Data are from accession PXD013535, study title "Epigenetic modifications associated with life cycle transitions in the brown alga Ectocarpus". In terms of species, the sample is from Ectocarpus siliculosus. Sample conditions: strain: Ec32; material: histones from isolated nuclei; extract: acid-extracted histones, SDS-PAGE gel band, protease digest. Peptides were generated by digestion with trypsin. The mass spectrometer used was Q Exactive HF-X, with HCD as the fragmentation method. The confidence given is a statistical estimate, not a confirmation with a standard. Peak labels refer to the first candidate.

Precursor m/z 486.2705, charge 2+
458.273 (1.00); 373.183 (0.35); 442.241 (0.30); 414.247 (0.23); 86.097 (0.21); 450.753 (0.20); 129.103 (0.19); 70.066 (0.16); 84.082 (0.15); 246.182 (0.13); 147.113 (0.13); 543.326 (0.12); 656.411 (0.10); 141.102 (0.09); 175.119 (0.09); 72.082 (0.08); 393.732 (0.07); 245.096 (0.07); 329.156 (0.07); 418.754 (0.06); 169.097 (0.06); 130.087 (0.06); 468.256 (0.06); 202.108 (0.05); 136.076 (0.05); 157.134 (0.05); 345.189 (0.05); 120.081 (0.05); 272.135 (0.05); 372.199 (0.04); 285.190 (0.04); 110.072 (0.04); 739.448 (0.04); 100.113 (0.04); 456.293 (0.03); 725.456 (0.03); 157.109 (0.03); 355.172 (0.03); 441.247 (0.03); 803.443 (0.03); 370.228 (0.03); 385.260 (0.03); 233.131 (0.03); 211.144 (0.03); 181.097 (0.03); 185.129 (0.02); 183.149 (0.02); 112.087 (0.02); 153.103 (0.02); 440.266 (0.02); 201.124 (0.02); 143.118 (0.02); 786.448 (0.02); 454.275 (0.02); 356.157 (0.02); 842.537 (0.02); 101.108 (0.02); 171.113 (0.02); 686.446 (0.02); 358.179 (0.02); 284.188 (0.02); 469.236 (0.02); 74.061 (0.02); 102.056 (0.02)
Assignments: 175.119 y1 +R | 385.260 y3 +PL | 456.293 y4 +A | 543.326 y5 +S | 656.411 y6 +L | 803.443 y7 +M[Oxidation] | 450.753 y8++ +P | 169.097 b2 +AP | 157.109 y1-H2O | 739.448 y7-CH4SO | 418.754 y8-CH4SO++ | 442.241 y8-NH3++ | 141.102 a2 | 454.275 prec-CH4SO++ | 358.179 int(PM[Oxidation]L) | 70.066 Imm-P | 86.097 Imm-L/I | 112.087 Imm-R-NH3
Sequence: APM[Oxidation]LSAPLR (99%)
Molecular formula: C42H74N12O12S
Calculated mass: 970.5270 Da
Mass error: -0.6 ppm
Protein match: Uncharacterized protein (Esi_0283_0013, D8LK88)
Observed mass: 970.526 Da
Probable second peptide in the scan: KGVLVLDVK (2+), giving 147.113 y1 | 246.182 y2 | 285.190 b3 | 686.446 y6 | 725.456 b7 | 842.537 y8